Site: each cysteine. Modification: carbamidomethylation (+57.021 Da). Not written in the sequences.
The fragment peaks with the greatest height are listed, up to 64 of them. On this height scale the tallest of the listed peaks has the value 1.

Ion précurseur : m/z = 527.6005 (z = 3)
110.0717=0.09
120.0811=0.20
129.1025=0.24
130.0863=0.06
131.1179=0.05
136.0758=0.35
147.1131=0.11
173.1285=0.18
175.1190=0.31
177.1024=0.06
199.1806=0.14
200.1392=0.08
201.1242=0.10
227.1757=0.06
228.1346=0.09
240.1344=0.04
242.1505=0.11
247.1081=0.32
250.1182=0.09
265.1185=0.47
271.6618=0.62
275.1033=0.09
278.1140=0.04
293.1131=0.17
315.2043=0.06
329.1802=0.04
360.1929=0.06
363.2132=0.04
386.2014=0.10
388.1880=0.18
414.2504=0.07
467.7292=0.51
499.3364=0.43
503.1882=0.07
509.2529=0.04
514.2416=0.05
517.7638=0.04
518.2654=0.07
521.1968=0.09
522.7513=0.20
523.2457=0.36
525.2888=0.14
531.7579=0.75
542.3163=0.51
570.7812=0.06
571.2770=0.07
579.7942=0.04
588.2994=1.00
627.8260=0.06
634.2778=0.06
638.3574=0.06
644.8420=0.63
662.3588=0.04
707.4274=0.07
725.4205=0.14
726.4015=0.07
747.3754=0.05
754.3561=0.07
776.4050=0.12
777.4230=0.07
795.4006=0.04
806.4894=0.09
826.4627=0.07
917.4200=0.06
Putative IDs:
#1 EYLLQYNDPNRR (confidence 99%)
Precursor mass error: +3.4 ppm | Matched intensity: 65% | Residues whose order the peaks leave open: E1-Y2, Y6-D8, P9-R11
Interpreted peaks:
136.0758: imm Y
175.1190: y1
199.1806: int LL-CO
227.1757: int LL
242.1505: int LQ
250.1182: int YN-CO
265.1185: a2
271.6618: y4++
275.1033: b2-H2O
278.1140: int YN
293.1131: b2
388.1880: b3-H2O
467.7292: y7++
521.1968: int QYND
522.7513: y8-H2O++
523.2457: y8-NH3++
525.2888: y4-NH3
531.7579: y8++
542.3163: y4
588.2994: y9++
644.8420: y10++
754.3561: y6-NH3
917.4200: y7-NH3

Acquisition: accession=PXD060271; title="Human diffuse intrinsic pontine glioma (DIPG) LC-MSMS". The origin of the sample is Homo sapiens. Digestion: trypsin. The fragmentation method was HCD, and the measurements were made on Q Exactive HF.